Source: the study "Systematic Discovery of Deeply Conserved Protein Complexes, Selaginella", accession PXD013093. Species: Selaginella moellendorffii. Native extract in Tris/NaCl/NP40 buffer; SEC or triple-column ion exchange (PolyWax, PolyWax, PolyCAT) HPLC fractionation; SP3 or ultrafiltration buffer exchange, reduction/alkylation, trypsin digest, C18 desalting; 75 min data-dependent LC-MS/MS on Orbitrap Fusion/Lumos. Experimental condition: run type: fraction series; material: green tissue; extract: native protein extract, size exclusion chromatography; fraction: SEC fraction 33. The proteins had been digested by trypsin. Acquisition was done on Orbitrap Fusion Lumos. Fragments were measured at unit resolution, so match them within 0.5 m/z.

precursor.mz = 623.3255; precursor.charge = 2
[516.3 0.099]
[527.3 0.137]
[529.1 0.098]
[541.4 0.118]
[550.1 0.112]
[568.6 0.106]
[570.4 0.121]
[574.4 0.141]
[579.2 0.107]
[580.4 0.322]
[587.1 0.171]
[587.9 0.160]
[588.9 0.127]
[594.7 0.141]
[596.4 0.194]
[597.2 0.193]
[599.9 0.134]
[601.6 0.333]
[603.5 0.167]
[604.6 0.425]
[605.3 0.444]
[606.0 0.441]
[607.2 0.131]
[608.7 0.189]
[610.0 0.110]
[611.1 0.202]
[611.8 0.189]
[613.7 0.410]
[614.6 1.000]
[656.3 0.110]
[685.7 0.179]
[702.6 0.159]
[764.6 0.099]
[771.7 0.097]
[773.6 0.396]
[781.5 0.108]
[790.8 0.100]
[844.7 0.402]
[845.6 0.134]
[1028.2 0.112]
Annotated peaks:
614.6	parent-18^2
844.7	y9
773.6	y8
702.6	y7
845.6	y9+i
Proposed peptide: SNSLAADANALAK
Estimated confidence: 99%
Calculated mass: 1244.6361 Da
Intensity explained: 25%
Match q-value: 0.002
Precursor neutral mass: 1244.636 Da
Specificity: one end was not made by the enzyme
Stretches of unproven order: S1-L4, D7-K13